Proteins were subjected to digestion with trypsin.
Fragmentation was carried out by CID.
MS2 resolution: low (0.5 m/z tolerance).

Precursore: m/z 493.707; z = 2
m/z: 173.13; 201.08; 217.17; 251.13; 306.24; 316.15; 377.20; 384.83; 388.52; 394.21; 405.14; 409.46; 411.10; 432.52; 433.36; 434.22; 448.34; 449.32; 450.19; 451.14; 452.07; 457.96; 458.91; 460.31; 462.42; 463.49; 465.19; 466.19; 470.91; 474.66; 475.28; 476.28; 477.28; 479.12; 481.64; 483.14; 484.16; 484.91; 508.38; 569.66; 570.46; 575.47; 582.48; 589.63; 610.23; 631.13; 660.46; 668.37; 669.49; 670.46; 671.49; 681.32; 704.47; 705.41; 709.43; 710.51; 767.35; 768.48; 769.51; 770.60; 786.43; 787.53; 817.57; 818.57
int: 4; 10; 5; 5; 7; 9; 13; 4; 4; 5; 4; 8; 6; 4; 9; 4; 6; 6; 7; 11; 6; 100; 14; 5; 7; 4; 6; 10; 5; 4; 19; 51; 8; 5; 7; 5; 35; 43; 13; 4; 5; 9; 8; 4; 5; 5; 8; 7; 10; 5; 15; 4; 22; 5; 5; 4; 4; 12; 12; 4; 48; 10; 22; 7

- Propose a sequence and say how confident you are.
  {"AEDYMAMR": "confident"}

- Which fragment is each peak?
  173.13  a2
201.08  b2
306.24  y2
316.15  b3
377.20  y3
479.12  b4
484.91  precursor-H2O^2
508.38  y4
610.23  b5
671.49  y5
681.32  b6
786.43  y6
787.53  y6 iso1

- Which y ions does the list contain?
  y2, y3, y4, y5 and y6.

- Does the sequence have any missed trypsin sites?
  There are none.